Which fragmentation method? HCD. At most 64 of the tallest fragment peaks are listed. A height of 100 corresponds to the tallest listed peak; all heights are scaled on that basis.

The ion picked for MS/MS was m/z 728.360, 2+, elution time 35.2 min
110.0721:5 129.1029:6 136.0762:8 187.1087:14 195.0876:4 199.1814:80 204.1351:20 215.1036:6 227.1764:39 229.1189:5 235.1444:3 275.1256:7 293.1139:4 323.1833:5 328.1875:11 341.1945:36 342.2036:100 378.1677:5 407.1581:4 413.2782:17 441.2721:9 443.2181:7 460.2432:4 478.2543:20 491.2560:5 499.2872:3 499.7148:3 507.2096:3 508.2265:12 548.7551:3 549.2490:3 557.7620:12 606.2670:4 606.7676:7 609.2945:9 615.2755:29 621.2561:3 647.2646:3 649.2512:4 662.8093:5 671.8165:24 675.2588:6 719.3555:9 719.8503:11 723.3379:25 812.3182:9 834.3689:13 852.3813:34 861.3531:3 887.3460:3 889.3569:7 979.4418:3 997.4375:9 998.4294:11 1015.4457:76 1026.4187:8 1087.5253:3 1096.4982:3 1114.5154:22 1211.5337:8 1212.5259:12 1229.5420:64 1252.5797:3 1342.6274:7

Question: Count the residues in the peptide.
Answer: The peptide has 12 residues.

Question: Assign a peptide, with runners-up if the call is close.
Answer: ILDVYENMHHGK, probability 0.99

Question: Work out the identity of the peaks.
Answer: imm(H) at 110.07 | y1-H2O+ at 129.10 | imm(Y) at 136.08 | y2-NH3+ at 187.11 | int(HG) at 195.09 | a2+ at 199.18 | y2+ at 204.14 | int(DV) at 215.10 | b2+ at 227.18 | int(LD) at 229.12 | int(HH) at 275.13 | int(YE) at 293.11 | y3-H2O+ at 323.18 | int(LDV) at 328.19 | y3+ at 341.19 | b3+ at 342.20 | int(DVY) at 378.17 | int(YEN) at 407.16 | a4+ at 413.28 | b4+ at 441.27 | y4-H2O+ at 460.24 | y4+ at 478.25 | y8-NH3++ at 499.71 | int(DVYE) at 507.21 | y8++ at 508.23 | y9-H2O++ at 548.76 | y9++ at 557.76 | y10-H2O++ at 606.27 | y10-NH3++ at 606.77 | y5+ at 609.29 | y10++ at 615.28 | y11-H2O++ at 662.81 | y11++ at 671.82 | precursor-H2O++ at 719.36 | precursor-NH3++ at 719.85 | y6+ at 723.34 | y7-H2O+ at 834.37 | y7+ at 852.38 | y8-H2O+ at 997.44 | y8+ at 1015.45 | y9-H2O+ at 1096.50 | y9+ at 1114.52 | y10-H2O+ at 1211.53 | y10-NH3+ at 1212.53 | y10+ at 1229.54 | b10+ at 1252.58 | y11+ at 1342.63

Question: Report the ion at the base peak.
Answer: m/z 342.2036 is due to b3+, that is, the first 3 residues (ILD), charge 1+.

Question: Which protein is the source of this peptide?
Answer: MAP kinase-activated protein kinase 3 (MAPKAPK3, Q16644), residues 100 to 111.

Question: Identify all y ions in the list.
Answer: y2, y3, y4, y5, y6, y7, y8, y9, y10 and y11.

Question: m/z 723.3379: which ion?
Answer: At m/z 723.3379: y6+, corresponding to the last 6 residues (NMHHGK), charge 1+.